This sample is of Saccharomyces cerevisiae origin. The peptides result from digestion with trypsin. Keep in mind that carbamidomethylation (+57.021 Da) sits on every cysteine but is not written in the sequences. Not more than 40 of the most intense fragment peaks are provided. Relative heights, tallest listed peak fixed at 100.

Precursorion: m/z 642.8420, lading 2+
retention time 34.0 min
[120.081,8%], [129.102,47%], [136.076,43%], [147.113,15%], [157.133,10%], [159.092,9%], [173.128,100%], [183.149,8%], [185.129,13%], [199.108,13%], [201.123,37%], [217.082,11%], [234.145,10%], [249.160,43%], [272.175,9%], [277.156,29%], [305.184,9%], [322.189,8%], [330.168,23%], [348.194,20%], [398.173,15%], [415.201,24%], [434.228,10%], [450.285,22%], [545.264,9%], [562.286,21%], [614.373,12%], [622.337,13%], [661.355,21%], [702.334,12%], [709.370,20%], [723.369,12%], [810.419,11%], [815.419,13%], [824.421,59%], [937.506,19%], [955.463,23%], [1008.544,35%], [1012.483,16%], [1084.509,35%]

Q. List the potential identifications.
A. LYALTFDDAKK 99%

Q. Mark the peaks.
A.
824.42 b7
129.10 y1-H2O
249.16 a2
136.08 immonium Y
1008.54 y9
277.16 b2
348.19 b3
937.51 y8
147.11 y1
723.37 y6
120.08 immonium F

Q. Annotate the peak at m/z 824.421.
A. m/z 824.421 is identified as b7, representing the first 7 residues (LYALTFD), charge 1+.

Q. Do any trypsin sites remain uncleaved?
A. 1: after K10.

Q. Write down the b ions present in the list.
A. b2, b3 and b7.

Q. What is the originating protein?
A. NET1-associated nuclear protein 1 (NAN1, Q02931), residues 173 to 183.